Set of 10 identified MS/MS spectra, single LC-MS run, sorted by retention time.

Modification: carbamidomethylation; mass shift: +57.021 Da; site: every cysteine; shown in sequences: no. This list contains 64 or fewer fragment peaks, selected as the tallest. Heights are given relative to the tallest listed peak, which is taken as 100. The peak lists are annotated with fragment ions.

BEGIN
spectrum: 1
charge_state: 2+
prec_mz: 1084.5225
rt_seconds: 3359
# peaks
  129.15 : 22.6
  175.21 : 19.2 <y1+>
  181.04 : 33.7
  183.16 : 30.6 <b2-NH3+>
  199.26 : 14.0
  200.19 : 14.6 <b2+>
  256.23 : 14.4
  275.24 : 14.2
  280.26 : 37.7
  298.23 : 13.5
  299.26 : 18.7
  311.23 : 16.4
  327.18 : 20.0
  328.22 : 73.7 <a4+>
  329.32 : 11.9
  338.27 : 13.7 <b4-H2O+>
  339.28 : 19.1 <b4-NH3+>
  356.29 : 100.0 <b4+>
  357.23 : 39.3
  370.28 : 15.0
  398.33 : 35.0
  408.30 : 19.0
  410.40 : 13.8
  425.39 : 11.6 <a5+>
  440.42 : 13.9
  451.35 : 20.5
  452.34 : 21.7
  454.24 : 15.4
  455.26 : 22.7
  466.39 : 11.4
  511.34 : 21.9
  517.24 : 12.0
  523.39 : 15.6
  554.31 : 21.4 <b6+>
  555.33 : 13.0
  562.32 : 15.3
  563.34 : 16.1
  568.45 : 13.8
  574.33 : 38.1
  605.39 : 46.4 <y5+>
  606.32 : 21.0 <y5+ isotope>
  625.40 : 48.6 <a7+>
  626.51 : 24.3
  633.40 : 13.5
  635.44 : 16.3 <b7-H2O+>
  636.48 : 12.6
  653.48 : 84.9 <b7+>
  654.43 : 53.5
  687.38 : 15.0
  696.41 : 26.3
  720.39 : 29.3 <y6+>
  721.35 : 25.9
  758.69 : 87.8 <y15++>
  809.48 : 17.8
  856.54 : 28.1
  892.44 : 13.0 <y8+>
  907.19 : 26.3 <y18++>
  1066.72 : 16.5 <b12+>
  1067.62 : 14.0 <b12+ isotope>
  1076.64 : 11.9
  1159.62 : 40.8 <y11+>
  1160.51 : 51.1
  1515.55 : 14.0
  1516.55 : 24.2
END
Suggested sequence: KAGVPTVPGSDGPLGDDMNANR - 0.90
Bonds covered: 10 of 21; Measured neutral mass: 2167.030 Da; Residues the ladder does not order: K1-A2, G3-V4, P5-T6, P8-D11, P13-L14, G15-D16, M18-N21

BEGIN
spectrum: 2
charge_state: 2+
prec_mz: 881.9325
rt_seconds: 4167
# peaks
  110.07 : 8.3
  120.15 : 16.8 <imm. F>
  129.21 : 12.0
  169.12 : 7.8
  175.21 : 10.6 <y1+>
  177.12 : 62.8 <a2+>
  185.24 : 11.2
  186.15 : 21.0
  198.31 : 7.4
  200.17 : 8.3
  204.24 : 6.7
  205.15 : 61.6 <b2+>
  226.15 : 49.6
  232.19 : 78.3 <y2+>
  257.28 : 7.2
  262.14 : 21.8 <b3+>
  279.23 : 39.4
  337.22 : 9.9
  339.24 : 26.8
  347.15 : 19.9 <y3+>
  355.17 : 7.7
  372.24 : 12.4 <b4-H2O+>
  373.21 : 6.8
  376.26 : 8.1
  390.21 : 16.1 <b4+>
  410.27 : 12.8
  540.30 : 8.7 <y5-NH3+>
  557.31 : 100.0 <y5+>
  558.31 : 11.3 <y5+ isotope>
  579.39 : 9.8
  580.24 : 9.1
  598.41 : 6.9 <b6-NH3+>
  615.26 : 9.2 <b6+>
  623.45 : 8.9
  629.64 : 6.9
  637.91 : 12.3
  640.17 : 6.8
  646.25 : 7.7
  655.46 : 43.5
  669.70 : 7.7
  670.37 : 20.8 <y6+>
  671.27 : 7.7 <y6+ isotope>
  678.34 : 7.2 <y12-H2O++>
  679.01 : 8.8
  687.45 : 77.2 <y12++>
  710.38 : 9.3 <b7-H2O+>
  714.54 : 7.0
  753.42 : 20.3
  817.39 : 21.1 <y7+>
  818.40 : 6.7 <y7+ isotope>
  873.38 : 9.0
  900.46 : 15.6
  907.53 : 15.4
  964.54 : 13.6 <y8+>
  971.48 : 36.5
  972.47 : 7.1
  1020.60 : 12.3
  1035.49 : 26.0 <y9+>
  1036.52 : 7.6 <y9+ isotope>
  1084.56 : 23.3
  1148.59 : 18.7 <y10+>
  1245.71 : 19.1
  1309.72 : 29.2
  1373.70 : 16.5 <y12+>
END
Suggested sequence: GFGQPQLAM(+15.99)M(+15.99)LPLDGR - 0.99
Bonds covered: 12 of 15; Measured neutral mass: 1761.850 Da; Residues the ladder does not order: G1-F2, P5-Q6, P12-L13

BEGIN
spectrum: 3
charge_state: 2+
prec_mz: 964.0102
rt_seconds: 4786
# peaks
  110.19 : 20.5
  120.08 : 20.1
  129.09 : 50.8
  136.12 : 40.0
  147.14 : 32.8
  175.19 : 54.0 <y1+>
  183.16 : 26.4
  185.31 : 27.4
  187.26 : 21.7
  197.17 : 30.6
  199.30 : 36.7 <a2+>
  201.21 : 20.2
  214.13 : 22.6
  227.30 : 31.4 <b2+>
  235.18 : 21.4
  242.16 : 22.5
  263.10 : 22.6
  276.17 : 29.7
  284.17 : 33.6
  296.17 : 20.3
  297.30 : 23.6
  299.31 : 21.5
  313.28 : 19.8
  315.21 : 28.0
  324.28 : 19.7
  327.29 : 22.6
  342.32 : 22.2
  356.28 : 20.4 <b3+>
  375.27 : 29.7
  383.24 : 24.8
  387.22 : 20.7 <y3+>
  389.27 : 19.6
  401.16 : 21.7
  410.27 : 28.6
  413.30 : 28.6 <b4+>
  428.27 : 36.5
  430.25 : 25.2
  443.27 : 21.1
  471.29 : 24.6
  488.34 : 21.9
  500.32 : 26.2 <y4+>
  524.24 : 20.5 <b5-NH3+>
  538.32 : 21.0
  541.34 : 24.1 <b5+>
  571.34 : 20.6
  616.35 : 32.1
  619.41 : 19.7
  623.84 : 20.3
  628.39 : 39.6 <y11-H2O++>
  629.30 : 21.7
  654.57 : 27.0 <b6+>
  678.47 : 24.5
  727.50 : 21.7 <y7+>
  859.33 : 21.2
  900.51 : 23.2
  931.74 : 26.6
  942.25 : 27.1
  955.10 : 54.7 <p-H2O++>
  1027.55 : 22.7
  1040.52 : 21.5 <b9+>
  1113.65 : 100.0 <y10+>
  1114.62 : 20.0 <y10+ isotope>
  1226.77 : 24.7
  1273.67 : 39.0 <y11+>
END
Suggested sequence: ILEGQLCPECGAVLVLR - 0.99
Bonds covered: 11 of 16; Measured neutral mass: 1926.006 Da; Residues the ladder does not order: P8-E9, G11-V13, V15-L16

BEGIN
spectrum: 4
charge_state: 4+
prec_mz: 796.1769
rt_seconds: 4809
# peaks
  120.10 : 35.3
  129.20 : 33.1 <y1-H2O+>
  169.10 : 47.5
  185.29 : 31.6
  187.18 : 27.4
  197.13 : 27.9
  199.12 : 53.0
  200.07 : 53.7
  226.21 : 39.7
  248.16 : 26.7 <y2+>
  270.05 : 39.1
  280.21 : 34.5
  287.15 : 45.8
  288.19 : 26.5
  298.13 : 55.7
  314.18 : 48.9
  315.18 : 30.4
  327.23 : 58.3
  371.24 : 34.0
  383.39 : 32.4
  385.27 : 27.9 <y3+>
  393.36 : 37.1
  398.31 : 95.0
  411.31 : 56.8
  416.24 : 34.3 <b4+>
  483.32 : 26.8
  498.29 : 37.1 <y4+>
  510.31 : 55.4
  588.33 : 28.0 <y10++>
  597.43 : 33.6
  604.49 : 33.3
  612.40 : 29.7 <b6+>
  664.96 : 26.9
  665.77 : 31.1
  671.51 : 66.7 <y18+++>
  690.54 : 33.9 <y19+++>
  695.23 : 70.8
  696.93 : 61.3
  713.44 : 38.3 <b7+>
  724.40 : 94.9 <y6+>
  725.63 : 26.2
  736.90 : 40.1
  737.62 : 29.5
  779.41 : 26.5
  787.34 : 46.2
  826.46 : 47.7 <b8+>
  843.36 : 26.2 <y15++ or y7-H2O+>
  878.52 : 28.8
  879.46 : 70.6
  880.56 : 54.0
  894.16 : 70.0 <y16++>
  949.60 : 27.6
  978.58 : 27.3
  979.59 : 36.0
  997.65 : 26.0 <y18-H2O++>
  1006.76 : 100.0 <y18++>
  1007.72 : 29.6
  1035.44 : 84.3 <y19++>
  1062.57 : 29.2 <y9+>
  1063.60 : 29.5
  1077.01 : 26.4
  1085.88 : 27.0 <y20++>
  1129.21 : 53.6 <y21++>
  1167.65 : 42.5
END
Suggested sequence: ESAQPVTIVSTGPQTNVALLLNSHPELHTK - 0.99
Bonds covered: 15 of 29; Measured neutral mass: 3180.678 Da; Residues the ladder does not order: E1-Q4, P5-V6, P13-Q14, T15-L20, N22-H24, P25-E26, T29-K30

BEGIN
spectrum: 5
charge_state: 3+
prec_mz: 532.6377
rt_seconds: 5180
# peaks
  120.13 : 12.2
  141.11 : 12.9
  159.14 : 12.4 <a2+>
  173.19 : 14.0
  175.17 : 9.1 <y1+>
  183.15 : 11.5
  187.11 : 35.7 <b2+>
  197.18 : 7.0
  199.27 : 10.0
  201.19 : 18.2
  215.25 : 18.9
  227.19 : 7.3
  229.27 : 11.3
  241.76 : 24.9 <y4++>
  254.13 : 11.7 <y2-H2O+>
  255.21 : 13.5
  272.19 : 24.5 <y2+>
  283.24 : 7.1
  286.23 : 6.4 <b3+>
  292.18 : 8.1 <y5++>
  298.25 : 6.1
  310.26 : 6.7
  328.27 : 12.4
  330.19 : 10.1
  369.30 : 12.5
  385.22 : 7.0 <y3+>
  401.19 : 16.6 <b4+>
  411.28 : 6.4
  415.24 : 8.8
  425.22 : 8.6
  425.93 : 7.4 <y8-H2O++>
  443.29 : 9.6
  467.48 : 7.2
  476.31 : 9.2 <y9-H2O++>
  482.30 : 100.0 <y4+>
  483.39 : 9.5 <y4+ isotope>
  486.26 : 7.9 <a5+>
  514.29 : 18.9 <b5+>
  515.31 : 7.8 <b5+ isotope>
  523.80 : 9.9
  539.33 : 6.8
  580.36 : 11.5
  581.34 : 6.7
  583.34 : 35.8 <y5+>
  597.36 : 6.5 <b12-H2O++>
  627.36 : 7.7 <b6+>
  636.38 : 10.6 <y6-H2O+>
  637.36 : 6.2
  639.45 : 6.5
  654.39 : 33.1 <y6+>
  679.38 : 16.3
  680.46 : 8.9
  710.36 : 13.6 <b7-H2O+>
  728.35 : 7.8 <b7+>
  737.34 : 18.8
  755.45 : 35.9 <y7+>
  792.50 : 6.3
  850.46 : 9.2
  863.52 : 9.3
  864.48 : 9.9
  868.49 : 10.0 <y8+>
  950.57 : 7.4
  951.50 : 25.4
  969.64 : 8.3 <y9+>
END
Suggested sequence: ADVDILTLTATPIPR - 0.99
Bonds covered: 13 of 14; Measured neutral mass: 1594.891 Da; Residues the ladder does not order: A1-D2

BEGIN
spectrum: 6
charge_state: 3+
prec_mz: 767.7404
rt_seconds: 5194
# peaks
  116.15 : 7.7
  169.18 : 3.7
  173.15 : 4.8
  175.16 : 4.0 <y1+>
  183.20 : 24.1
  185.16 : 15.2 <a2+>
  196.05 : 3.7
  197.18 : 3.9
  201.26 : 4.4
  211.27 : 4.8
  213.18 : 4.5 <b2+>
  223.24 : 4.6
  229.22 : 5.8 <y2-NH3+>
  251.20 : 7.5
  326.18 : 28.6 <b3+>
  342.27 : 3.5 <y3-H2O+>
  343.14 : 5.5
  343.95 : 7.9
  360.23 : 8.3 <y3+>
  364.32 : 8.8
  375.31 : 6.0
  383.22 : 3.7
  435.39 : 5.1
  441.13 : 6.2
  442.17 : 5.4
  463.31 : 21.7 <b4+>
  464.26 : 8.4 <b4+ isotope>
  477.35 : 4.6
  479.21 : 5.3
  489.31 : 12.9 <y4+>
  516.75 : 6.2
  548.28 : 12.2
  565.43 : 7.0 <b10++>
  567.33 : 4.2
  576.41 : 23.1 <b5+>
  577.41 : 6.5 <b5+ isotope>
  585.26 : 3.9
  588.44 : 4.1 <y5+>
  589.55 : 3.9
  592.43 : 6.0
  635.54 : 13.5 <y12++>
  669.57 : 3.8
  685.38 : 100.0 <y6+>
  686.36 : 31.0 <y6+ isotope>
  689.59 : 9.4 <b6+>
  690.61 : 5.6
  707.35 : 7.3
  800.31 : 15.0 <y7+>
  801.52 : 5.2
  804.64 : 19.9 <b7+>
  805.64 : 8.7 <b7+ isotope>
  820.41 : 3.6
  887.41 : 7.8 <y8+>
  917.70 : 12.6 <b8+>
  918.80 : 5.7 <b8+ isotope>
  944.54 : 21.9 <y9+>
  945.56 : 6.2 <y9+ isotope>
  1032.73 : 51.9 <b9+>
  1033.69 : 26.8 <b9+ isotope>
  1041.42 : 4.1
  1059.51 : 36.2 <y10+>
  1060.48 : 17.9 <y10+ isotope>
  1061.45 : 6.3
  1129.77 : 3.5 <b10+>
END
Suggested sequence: VLLHLIDIDPIDGSDPVENAR - 0.99
Bonds covered: 18 of 20; Measured neutral mass: 2300.199 Da; Residues the ladder does not order: V1-L2, N19-A20

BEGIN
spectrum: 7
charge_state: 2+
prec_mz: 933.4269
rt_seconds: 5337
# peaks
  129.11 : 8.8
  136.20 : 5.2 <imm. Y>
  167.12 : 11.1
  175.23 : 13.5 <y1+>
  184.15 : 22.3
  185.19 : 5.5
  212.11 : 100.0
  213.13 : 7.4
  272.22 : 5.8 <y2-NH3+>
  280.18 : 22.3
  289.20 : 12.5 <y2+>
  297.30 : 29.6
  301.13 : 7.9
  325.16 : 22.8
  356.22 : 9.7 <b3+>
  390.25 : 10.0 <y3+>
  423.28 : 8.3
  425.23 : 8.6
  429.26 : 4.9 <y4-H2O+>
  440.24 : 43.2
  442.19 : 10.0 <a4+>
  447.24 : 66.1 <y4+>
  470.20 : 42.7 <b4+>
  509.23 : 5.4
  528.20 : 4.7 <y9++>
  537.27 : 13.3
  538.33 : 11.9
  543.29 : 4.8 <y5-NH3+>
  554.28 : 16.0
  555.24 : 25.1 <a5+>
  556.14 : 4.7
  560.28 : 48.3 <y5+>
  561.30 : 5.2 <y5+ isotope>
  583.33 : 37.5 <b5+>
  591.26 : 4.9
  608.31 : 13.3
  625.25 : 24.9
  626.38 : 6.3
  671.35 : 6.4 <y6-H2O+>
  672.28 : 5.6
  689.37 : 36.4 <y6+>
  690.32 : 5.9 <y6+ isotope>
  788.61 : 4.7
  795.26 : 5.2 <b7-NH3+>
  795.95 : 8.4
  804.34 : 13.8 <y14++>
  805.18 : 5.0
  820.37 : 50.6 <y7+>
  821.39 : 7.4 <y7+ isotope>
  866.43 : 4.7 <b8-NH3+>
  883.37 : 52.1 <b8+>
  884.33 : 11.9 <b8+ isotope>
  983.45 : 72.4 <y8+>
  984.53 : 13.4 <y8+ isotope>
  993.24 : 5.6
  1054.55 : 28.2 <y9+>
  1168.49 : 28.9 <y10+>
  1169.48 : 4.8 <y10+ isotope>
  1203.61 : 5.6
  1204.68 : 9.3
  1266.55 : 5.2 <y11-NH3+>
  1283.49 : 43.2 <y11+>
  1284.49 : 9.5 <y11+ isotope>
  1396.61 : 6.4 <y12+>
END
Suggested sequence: (-17.03)-QFPNIDNAYMELGTNR - 0.99
Bonds covered: 14 of 15; Measured neutral mass: 1864.839 Da; Residues the ladder does not order: Q1-F2

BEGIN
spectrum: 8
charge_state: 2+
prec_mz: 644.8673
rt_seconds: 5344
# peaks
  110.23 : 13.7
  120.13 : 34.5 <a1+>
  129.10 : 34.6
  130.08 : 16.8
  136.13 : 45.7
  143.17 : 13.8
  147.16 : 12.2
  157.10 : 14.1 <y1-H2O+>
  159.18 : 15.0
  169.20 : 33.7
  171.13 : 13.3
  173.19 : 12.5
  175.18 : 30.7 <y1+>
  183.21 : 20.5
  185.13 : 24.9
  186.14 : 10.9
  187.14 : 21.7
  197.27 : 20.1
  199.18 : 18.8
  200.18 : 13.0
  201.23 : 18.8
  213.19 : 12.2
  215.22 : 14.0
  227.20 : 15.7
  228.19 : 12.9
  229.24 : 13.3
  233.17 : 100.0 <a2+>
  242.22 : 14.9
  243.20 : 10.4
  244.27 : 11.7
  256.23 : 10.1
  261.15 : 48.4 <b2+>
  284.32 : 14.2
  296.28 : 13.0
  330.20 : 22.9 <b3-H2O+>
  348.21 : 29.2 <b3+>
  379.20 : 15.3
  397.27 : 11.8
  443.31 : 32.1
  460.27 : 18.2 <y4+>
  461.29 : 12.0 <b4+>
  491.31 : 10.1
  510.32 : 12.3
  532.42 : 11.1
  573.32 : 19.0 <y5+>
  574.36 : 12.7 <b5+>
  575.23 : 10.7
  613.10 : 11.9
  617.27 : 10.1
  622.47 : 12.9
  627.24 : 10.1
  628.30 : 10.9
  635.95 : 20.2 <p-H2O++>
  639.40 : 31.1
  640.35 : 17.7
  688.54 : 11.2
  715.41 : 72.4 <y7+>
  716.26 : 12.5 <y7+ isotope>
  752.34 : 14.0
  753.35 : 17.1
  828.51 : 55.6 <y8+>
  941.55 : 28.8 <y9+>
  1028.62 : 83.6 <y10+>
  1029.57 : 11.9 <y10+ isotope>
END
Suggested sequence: M(+15.99)ISLIAALAVDR - 0.99
Bonds covered: 7 of 11; Measured neutral mass: 1287.720 Da; Residues the ladder does not order: M1-I2, A9-D11

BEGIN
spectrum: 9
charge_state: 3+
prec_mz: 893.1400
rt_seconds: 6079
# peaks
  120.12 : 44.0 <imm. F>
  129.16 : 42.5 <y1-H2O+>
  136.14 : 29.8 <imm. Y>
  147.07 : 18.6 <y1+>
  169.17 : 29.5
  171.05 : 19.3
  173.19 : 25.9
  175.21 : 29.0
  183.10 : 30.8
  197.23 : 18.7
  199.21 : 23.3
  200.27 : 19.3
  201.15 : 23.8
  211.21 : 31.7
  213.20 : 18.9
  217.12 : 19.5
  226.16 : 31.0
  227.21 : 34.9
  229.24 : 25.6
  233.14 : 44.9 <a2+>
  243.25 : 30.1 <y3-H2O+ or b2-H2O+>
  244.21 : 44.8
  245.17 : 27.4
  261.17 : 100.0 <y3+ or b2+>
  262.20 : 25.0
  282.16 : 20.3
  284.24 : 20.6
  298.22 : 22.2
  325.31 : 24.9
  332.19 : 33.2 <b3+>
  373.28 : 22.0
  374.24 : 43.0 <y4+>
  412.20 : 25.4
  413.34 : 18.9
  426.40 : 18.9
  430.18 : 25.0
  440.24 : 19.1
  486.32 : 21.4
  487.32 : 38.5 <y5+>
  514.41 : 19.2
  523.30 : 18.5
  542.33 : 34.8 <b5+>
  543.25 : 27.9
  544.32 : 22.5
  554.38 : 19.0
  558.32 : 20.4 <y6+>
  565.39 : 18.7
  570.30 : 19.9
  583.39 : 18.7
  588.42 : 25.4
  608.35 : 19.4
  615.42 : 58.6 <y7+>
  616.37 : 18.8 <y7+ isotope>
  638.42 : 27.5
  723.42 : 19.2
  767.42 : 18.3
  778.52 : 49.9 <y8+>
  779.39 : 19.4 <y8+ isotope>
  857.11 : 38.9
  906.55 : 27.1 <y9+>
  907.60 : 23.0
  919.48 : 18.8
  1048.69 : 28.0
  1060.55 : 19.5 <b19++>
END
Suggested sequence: FIAPLPFQNTPVVEAM(+15.99)QYGALLGGK - 0.90
Bonds covered: 9 of 24; Measured neutral mass: 2676.398 Da; Residues the ladder does not order: F1-A3, P4-L5, P6-M16, L22-G24

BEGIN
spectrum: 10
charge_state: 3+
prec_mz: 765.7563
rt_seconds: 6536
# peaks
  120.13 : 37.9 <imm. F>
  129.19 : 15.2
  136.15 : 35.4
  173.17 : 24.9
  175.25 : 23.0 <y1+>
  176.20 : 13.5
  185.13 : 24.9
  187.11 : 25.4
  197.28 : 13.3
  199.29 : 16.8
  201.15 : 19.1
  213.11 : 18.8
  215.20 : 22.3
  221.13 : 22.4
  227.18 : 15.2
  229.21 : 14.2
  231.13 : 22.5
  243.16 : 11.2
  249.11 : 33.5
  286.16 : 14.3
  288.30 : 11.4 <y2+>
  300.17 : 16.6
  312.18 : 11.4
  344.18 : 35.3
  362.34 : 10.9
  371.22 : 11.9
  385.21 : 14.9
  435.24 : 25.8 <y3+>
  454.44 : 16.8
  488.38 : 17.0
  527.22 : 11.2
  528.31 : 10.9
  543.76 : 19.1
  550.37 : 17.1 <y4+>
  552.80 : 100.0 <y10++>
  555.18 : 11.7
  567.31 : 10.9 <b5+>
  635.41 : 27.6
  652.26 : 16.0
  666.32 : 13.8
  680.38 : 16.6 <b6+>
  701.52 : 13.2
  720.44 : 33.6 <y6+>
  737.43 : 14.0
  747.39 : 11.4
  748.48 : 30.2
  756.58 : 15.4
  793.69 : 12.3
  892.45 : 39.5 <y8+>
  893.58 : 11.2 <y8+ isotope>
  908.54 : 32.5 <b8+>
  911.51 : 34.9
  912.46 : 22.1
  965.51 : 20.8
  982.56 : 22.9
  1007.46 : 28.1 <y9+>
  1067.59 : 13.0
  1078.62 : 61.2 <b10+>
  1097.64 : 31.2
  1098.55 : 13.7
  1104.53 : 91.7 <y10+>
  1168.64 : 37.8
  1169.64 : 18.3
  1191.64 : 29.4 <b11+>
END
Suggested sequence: KPDLIILDLGLPDGDGIDFIR - 0.99
Bonds covered: 12 of 20; Measured neutral mass: 2294.247 Da; Residues the ladder does not order: K1-I5, L7-D8, L9-G10, G14-D15, G16-I17

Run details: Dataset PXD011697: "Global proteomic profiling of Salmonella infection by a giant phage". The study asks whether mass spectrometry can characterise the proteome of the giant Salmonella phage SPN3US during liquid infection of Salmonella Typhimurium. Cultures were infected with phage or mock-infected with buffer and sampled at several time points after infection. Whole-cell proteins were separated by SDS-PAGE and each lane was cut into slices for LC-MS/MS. Recorded for this sample: organism: Salmonella enterica serovar Typhimurium; material: cells; medium: M9CA medium with glucose. Proteolysis: trypsin. Which instrument? Orbitrap Fusion Lumos. Fragment m/z values are accurate only to about 0.5.